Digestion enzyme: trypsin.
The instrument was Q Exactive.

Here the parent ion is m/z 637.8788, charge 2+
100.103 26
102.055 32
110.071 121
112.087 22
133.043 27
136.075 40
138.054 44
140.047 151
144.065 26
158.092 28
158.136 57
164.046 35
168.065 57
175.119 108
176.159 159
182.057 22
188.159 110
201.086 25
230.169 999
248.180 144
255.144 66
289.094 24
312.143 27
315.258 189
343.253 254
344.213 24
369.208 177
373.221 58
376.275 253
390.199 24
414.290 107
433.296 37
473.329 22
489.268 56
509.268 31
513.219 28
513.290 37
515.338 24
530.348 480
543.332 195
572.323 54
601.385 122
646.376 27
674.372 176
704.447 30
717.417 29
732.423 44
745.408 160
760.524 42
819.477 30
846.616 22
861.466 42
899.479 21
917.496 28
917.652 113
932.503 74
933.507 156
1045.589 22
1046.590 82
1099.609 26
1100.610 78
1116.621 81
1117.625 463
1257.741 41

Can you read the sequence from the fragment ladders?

With m/z 637.8788 and charge 2+, the precursor has a neutral mass of 1273.743 Da.

y-ion series, C-terminus onward, starting at 19.018 (water plus a proton):
y1 376.275: +357.257 = K(+229.16)
y2 433.296: +57.021 = G
y3 530.348: +97.052 = P
y4 601.385: +71.037 = A
y5 732.423: +131.038 = M
y6 861.466: +129.043 = E
y7 932.503: +71.037 = A
The gap from the last y ion to the whole peptide (MH+) is 342.25, which corresponds to L/I with the terminal +229.16

Reading from the N-terminal end, the b series starts at a proton (1.007):
b1 343.253: +342.246 = L/I with the terminal +229.16
b2 414.290: +71.037 = A
b3 543.332: +129.042 = E
b4 674.372: +131.040 = M
b5 745.408: +71.036 = A
b7 899.479: +154.071 = a mass that would fit G + P
From the final b ion to the whole peptide (MH+ minus water): 357.26 = K(+229.16)

Match: (tmt)-IAEMAPGK(tmt), calculated mass 1273.747 Da. The ladders do not distinguish L from I.

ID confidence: very high
Fragment annotation: y1 +K(tmt) at 376.28, y2 +G at 433.30, y3 +P at 530.35, y4 +A at 601.39, y5 +M at 732.42, y6 +E at 861.47, y7 +A at 932.50, b1 +(tmt)-I at 343.25, b2 +A at 414.29, b3 +E at 543.33, b4 +M at 674.37, b5 +A at 745.41, b7 +PG at 899.48, a1 at 315.26, a3 at 515.34, a4 at 646.38, a5 at 717.42, imm. E at 102.06, intact tag at 230.17